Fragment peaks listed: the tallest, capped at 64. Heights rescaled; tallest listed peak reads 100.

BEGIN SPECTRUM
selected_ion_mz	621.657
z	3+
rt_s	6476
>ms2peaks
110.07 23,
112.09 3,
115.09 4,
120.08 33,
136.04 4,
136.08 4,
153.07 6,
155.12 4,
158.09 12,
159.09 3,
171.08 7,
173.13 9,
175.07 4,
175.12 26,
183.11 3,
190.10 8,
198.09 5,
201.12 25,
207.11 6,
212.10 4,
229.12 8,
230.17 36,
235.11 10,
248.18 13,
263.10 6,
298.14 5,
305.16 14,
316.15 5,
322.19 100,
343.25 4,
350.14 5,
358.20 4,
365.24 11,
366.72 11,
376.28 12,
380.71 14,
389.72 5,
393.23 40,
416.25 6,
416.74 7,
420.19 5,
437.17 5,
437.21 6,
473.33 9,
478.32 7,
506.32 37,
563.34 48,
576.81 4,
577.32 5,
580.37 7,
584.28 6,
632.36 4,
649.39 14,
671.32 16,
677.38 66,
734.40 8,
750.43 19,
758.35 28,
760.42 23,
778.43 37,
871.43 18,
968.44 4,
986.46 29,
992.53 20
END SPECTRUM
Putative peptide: [TMT6plex]-YLGNTVDLSSFDFR - 0.99
Modifications: a TMT 6/10/11-plex tag on the N-terminus | Molecular formula: C82[13C]4H128N19[15N]O26 | Calculated mass: 1861.9413 Da | Bonds covered: 13 of 13 | Measured neutral mass: 1861.949 Da | Order not fixed by the main ion series: none
Annotation: 112.09 imm(R-NH3), 120.08 imm(F), 136.08 imm(Y), 158.09 y1-NH3, 173.13 int(TV-CO), 175.07 int(SS), 175.12 y1, 183.11 int(TV-H2O), 201.12 int(TV), 207.11 int(SF-CO), 229.12 int(DL), 230.17 whole tag, 235.11 int(SF), 263.10 int(FD), 298.14 int(TVD-H2O), 305.16 y2-NH3, 316.15 int(TVD), 322.19 y2, 350.14 int(SFD), 365.24 a1, 393.23 b1, 420.19 y3-NH3, 437.17 int(SSFD), 437.21 y3, 478.32 a2, 506.32 b2, 563.34 b3, 584.28 y4, 649.39 a4, 671.32 y5, 677.38 b4, 750.43 a5, 758.35 y6, 760.42 b5-H2O, 778.43 b5, 871.43 y7, 968.44 y8-H2O, 986.46 y8, 992.53 b7

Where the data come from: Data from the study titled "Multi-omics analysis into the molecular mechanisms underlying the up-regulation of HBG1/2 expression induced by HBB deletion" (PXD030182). Biological source: Homo sapiens. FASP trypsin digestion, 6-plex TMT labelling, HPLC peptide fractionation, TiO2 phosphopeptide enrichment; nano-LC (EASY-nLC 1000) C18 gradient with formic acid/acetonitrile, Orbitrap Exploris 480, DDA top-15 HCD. Experimental condition: strain: HUDEP2; material: cells; mixed conditions: wild type and HBB knockout. Peptides were generated by digestion with trypsin. Peptides were fragmented with HCD.